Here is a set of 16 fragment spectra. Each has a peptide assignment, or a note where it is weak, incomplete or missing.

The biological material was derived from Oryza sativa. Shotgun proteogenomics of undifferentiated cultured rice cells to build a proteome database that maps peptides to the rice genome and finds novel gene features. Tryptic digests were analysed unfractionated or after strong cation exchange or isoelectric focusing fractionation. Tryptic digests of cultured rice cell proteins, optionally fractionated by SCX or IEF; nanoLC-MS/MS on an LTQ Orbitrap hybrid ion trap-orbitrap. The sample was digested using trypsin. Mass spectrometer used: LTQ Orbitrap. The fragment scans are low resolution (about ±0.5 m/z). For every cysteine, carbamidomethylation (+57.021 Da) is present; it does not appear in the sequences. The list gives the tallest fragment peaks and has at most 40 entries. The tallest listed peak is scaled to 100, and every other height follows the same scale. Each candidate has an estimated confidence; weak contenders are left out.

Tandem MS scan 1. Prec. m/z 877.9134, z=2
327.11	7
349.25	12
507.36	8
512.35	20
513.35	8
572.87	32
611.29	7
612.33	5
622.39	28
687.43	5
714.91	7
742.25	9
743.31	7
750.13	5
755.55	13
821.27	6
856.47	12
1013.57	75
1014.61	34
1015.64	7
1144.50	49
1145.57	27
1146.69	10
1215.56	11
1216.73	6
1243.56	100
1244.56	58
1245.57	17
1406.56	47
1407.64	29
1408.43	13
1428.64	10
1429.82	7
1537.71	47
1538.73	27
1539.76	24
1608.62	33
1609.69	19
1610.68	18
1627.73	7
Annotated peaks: b4+ 327.11, y3+ 349.25, b11++ 507.36, y4+ 512.35, y4+ 13C 513.35, b12++ 572.87, y5+ 611.29, b13++ 622.39, y13++ 714.91, y6+ 742.25, b9+ 755.55, y16++ 821.27, a10+ 856.47, b11+ 1013.57, b11+ 13C 1014.61, b12+ 1144.50, b12+ 13C 1145.57, a13+ 1215.56, b13+ 1243.56, b13+ 13C 1244.56, b14+ 1406.56, b14+ 13C 1407.64, y13+ 1428.64, y13+ 13C 1429.82, b15+ 1537.71, b15+ 13C 1538.73, b16+ 1608.62, b16+ 13C 1609.69
Proposed sequence: (ac)-AAAAGGGTREEMVYMAK
Confidence in the match: firm
Modifications: acetylation on the N-terminus; Calculated mass: 1753.8127 Da; Explained intensity: 86%

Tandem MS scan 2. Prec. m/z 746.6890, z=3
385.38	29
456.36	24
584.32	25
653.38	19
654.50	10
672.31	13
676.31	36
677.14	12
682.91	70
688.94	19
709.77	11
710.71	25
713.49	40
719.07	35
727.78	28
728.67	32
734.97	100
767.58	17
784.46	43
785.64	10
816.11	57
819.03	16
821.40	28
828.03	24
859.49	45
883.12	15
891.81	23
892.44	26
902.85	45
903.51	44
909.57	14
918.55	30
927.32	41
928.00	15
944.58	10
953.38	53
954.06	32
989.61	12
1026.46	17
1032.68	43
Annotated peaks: y3+ 385.38, y4+ 456.36, y5+ 584.32, y22+++ 688.94, y6+ 713.49, b17++ 727.78, y16++ 767.58, y7+ 784.46, y7+ 13C 785.64, y17++ 816.11, b19-H2O++ 819.03, b19++ 828.03, y18++ 859.49, b20-H2O++ 883.12, b20++ 891.81, y19++ 902.85, b21-H2O++ 918.55, b21++ 927.32, y20-H2O++ 944.58, y20++ 953.38, y11+ 1026.46, y22++ or b23++ 1032.68
Proposed sequence: SSSATSSPHGQGQGGGAAEQAPLR
Confidence in the match: firm
Modifications: none; Calculated mass: 2237.0421 Da; Explained intensity: 55%

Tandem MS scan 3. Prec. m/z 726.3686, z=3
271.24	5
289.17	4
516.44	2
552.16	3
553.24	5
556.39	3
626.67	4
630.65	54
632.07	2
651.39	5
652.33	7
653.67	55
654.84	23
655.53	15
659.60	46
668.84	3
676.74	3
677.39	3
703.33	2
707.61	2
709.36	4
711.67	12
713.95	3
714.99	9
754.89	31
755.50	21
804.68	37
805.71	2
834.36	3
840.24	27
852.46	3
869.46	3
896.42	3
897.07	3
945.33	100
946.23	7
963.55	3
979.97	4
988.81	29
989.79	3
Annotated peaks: b6-NH3+ 553.24, y17+++ 630.65, b7-H2O+ 651.39, b7-NH3+ 652.33, y18+++ 659.60, y12++ 711.67, y13++ 754.89, y14++ 804.68, y15++ 840.24, b9-NH3+ 852.46, b9+ 869.46, y16++ 896.42, y17++ 945.33, y18++ 988.81
Proposed sequence: SNSPLAVSLGPHELFAHNMR
Confidence in the match: good
Modifications: none; Calculated mass: 2176.0848 Da; Explained intensity: 66%

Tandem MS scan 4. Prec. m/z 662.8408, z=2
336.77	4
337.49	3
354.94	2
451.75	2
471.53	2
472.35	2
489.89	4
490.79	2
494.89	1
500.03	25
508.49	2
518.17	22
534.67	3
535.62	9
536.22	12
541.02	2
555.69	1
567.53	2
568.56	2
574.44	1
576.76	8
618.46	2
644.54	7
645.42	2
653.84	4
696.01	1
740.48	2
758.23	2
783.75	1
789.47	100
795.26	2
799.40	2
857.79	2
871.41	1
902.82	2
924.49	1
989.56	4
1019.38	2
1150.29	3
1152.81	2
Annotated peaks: b5-H2O+ 518.17, b5+ 536.22, y10++ 576.76, precursor-H2O++ 653.84, y7+ 789.47, y9+ 989.56, y10+ 1152.81
Proposed sequence: ATYSLPDSTTLR
Confidence in the match: firm
Modifications: none; Calculated mass: 1323.6670 Da; Explained intensity: 61%

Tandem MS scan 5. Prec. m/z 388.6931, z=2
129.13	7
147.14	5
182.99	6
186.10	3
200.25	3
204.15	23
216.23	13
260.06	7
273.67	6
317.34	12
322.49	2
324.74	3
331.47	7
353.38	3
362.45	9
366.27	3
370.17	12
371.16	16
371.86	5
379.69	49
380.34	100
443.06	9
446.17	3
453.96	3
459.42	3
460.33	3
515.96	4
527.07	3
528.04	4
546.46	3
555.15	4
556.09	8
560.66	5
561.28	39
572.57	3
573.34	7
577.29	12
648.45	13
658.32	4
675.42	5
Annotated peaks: y1-H2O+ 129.13, y1+ 147.14, b2+ 216.23, y3+ 317.34, precursor-H2O++ 379.69, b4+ 460.33, y5+ 561.28, y6+ 648.45
Proposed sequence: QSDEGLK
Confidence in the match: fair
Other possibilities: QSDELGK [speculative]

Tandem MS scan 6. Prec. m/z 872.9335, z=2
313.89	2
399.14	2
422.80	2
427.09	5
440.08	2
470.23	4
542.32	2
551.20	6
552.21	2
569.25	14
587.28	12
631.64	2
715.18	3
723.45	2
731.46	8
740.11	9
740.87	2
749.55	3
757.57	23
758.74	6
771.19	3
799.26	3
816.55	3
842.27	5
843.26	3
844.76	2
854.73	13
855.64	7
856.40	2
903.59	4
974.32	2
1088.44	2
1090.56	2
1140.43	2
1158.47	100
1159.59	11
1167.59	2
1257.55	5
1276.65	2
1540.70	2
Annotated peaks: b4-H2O+ 399.14, b5-H2O+ 470.23, b6-H2O+ 569.25, b6+ 587.28, b8+ 771.19, y8-NH3+ 799.26, y8+ 816.55, b9+ 842.27, b9+ 13C 843.26, y10+ 974.32, y12-H2O+ 1140.43, y12+ 1158.47, y12+ 13C 1159.59, y13+ 1257.55
Proposed sequence: VESTAVPSASTPDVADAK
Confidence in the match: good
Modifications: none; Calculated mass: 1743.8527 Da; Explained intensity: 59%

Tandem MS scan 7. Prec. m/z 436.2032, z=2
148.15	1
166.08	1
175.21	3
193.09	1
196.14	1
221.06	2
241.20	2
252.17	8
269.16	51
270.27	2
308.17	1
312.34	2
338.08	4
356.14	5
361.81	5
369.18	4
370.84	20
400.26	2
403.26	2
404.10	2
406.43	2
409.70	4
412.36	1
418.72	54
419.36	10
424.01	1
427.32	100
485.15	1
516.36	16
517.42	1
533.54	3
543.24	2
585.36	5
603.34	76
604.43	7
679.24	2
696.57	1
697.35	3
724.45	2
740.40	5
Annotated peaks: y1+ 175.21, a2+ 241.20, b2+ 269.16, b3-H2O+ 338.08, b3+ 356.14, y6-H2O++ 361.81, y3+ 369.18, y6++ 370.84, precursor-H2O++ 427.32, y4+ 516.36, y4+ 13C 517.42, y5-H2O+ 585.36, y5+ 603.34, y5+ 13C 604.43, b6-H2O+ 679.24, b6+ 697.35, y6+ 740.40
Proposed sequence: MHSFGHR
Confidence in the match: firm
Modifications: none; Calculated mass: 870.3919 Da; Explained intensity: 75%

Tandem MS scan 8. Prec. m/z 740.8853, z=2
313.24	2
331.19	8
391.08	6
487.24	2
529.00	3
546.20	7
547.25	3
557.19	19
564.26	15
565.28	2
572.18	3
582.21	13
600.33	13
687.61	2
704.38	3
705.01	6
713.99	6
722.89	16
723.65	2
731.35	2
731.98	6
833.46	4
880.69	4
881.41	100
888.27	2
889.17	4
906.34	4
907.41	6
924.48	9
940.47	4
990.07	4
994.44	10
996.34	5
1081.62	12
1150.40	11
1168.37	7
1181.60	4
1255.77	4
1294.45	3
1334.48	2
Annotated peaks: y3+ 331.19, b6+ 487.24, y5+ 557.19, a7+ 572.18, b7-H2O+ 582.21, b7+ 600.33, precursor-H2O++ 731.98, y8+ 881.41, b10-H2O+ 906.34, b10-NH3+ 907.41, b10+ 924.48, y9+ 994.44, y10+ 1081.62, b12+ 1150.40, y12+ 1255.77, b14+ 1334.48
Proposed sequence: GPASSSIPNLPEPSK
Confidence in the match: firm
Modifications: none; Calculated mass: 1479.7569 Da; Explained intensity: 66%

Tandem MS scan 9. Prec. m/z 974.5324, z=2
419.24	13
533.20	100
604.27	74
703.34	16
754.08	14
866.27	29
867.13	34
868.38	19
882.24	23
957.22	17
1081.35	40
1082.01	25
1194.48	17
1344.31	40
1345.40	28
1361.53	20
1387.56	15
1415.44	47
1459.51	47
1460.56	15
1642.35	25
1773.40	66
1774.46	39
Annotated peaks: y3+ 419.24, y4+ 533.20, y5+ 604.27, y6+ 703.34, b7+ 754.08, y7+ 866.27, b8+ 867.13, y9+ 1081.35, y10+ 1194.48, b12+ 1344.31, b12+ 13C 1345.40, a13+ 1387.56, b13+ 1415.44
Proposed sequence: EDIAIVLISQYVANMIR
Confidence in the match: good
Modifications: none; Calculated mass: 1947.0499 Da; Explained intensity: 61%

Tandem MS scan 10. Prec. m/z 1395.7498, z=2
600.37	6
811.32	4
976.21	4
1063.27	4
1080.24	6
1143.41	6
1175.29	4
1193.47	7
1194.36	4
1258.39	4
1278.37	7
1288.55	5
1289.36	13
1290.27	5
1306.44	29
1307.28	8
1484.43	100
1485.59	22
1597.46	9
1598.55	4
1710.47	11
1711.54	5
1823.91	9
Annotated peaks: y5+ 600.37, b7+ 811.32, b10-NH3+ 1063.27, b10+ 1080.24, b11-H2O+ 1175.29, b11+ 1193.47, b11+ 13C 1194.36, y11+ 1258.39, a12+ 1278.37, b12-H2O+ 1288.55, b12-NH3+ 1289.36, b12-NH3+ 13C 1290.27, b12+ 1306.44, b12+ 13C 1307.28, y13+ 1484.43, y13+ 13C 1485.59, y14+ 1597.46, y14+ 13C 1598.55, y15+ 1710.47, y15+ 13C 1711.54, y16+ 1823.91
Proposed sequence: AELGYNYGVILIPEGLIDFIPEVQK
Confidence in the match: good
Modifications: none; Calculated mass: 2789.4891 Da; Explained intensity: 96%

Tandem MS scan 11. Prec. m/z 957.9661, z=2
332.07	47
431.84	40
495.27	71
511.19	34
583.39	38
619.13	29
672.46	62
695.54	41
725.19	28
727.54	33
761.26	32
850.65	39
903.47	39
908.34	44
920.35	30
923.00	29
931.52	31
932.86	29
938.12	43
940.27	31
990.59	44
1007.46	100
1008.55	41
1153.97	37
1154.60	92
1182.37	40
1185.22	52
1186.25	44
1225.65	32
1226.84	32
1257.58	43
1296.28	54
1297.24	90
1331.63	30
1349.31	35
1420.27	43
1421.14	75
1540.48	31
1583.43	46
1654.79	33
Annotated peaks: y3+ 332.07, y4+ 495.27, b6+ 619.13, y13-H2O++ or y13-NH3++ 725.19, b8+ 761.26, b9+ 908.34, y8+ 1007.46, y8+ 13C 1008.55, y9+ 1154.60, y10+ 1225.65, b12+ 1257.58, y11+ 1296.28, y15+ 1654.79
Proposed sequence: LFTSGLAAFYEGYYANK
Confidence in the match: firm
Modifications: none; Calculated mass: 1913.9200 Da; Explained intensity: 37%

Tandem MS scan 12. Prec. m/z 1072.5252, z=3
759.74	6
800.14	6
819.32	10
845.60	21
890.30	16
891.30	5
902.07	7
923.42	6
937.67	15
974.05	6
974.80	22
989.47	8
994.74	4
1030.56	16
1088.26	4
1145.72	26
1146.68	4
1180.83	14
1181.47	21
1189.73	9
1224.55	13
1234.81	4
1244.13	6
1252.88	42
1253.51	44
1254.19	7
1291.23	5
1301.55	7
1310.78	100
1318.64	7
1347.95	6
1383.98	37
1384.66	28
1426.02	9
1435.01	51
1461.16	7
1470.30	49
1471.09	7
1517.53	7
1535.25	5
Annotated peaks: y7+ 819.32, y16++ 845.60, y8+ 890.30, y8+ 13C 891.30, y17++ 902.07, y18++ 937.67, y9+ 989.47, y20++ 1030.56, y21++ 1088.26, y22++ 1145.72, y23++ 1181.47, y11+ 1189.73, y24++ 1224.55, y25-H2O++ 1244.13, y25++ 1253.51, b26++ 1291.23, y26++ 1310.78, y12+ 1318.64, y27++ 1383.98, y28-NH3++ or y28-H2O++ 1426.02, y28++ 1435.01, y29-H2O++ 1461.16, y29++ 1470.30, b30++ 1535.25
Proposed sequence: YLATFDGSADDADAIGDAKEEAVAAIIEFVK
Confidence in the match: firm
Modifications: none; Calculated mass: 3214.5558 Da; Explained intensity: 73%

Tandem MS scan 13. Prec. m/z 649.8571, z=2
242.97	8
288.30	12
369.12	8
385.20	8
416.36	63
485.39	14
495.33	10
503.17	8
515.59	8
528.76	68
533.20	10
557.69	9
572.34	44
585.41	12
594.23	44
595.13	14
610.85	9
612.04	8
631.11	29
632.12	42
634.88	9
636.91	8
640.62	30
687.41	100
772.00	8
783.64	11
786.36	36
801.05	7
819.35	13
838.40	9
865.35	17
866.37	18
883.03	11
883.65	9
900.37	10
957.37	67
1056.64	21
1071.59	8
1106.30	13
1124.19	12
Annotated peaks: b2+ 242.97, y2+ 288.30, y3+ 416.36, b5-H2O+ 495.33, y10++ 528.76, y5+ 572.34, y11++ 585.41, b6-H2O+ 594.23, b6-H2O+ 13C 595.13, precursor-H2O++ 640.62, y6+ 687.41, y7+ 786.36, b9-H2O+ 865.35, b9-NH3+ 866.37, y8+ 900.37, y9+ 957.37, y10+ 1056.64
Proposed sequence: EIVGNVDGVQIR
Confidence in the match: firm
Modifications: none; Calculated mass: 1297.6990 Da; Explained intensity: 68%

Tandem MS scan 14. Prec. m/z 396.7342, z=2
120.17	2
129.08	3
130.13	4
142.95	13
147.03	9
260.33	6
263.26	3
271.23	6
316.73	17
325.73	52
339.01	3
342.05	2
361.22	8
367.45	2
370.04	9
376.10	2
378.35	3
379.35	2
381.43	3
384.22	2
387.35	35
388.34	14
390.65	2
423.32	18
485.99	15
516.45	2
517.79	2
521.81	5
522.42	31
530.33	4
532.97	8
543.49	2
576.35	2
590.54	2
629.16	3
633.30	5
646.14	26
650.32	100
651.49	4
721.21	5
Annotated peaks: y1-H2O+ 129.08, y1-NH3+ 130.13, b2+ 142.95, y1+ 147.03, b3+ 271.23, y5++ 325.73, y6++ 361.22, b4+ 370.04, precursor-H2O++ 387.35, y3+ 423.32, y4+ 522.42, b6-NH3+ 629.16, y5-NH3+ 633.30, b6+ 646.14, y5+ 650.32, y5+ 13C 651.49, y6+ 721.21
Proposed sequence: AAQVYIK
Confidence in the match: firm
Modifications: none; Calculated mass: 791.4541 Da; Explained intensity: 76%

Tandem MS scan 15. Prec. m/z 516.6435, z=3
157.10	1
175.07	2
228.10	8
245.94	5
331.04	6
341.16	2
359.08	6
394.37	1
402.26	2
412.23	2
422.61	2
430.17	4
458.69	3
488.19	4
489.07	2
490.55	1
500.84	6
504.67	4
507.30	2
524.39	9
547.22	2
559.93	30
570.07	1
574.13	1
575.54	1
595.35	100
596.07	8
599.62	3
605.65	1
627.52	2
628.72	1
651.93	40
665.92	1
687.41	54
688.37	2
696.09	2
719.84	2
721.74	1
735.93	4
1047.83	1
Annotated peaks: b2+ 175.07, b3-H2O+ 228.10, b3+ 245.94, a4+ 331.04, b4-H2O+ 341.16, b4+ 359.08, a5+ 402.26, b5+ 430.17, y13+++ 458.69, y9++ 524.39, y10++ 559.93, y11++ 595.35, y12++ 651.93, y13++ 687.41
Proposed sequence: SSAIAAPVEHIVLIK
Confidence in the match: good
Modifications: none; Calculated mass: 1546.9083 Da; Explained intensity: 82%

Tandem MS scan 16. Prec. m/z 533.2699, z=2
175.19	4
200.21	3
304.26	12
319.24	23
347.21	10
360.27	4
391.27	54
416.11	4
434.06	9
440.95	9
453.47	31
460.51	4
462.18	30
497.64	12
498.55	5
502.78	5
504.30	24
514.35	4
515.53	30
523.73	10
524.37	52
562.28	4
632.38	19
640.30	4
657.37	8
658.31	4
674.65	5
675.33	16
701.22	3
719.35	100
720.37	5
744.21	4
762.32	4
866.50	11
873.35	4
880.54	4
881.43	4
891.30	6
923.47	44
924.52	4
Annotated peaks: y1+ 175.19, b3+ 200.21, y2+ 304.26, a4+ 319.24, b4+ 347.21, y6++ 360.27, y3+ 391.27, y7++ or b5+ 434.06, y8-H2O++ 453.47, y8++ 462.18, y9++ 497.64, y4+ 504.30, precursor-H2O++ 524.37, b6+ 562.28, y5+ 632.38, b7-H2O+ 657.37, b7+ 675.33, y6+ 719.35, y6+ 13C 720.37, b8+ 762.32, y7+ 866.50, b9-H2O+ 873.35, b9+ 891.30, y8+ 923.47, y8+ 13C 924.52
Proposed sequence: AAGFSQLSER
Confidence in the match: firm
Modifications: none; Calculated mass: 1064.5251 Da; Explained intensity: 83%